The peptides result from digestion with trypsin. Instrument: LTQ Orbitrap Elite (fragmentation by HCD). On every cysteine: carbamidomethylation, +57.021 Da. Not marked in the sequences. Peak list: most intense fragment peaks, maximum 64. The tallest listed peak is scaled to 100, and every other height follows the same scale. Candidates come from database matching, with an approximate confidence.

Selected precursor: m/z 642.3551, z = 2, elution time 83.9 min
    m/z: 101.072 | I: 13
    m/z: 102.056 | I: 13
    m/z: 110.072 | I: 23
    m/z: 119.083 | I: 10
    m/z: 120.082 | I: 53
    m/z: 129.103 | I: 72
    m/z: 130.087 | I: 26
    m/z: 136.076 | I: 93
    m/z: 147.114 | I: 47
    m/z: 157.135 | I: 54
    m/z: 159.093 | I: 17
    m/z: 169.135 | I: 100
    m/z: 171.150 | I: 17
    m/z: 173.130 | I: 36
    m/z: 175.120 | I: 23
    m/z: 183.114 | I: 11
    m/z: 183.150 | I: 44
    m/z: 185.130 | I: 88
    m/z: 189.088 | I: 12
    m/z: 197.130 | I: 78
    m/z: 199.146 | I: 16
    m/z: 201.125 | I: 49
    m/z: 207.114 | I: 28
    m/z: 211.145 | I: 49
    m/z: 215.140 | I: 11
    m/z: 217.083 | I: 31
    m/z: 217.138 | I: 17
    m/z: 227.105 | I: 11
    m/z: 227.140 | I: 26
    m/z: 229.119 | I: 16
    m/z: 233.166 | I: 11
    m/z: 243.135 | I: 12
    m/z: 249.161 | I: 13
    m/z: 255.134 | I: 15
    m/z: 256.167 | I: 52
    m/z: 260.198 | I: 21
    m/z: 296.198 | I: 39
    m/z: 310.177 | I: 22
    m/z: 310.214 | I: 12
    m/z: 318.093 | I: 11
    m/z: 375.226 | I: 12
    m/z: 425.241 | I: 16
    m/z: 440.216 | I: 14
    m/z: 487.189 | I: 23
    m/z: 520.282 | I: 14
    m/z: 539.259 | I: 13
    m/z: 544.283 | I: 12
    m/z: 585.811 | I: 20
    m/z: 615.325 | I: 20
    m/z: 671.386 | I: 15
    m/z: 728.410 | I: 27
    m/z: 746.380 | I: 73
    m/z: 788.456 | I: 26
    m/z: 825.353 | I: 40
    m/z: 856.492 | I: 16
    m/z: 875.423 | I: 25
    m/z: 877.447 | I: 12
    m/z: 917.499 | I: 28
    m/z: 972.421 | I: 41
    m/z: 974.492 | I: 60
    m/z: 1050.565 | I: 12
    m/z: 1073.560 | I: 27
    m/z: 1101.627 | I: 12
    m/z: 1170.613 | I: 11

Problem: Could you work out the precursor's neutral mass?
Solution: M = (m/z − 1.00728) × 2 = 1282.696 Da.

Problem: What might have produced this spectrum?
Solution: IPVVEPEMEIK (0.99)

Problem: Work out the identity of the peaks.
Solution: y6 746.380 | y1-18 129.103 | y8 974.492 | b2 211.145 | y1 147.114 | a2 183.150 | internal-PVV 296.198 | y9 1073.560 | y1-17 130.087 | y7 875.423 | internal-EPEM 487.189 | y2 260.198 | y10^2 585.811 | internal-PVVE 425.241 | y4 520.282 | E immonium 102.056 | b3 310.214 | b8-18 877.447 | y10 1170.613

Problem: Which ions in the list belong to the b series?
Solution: b2 and b3.

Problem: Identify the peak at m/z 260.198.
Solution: mz=260.198; ion=y2; description=the last 2 residues (IK), charge 1+

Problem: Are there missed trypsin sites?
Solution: None.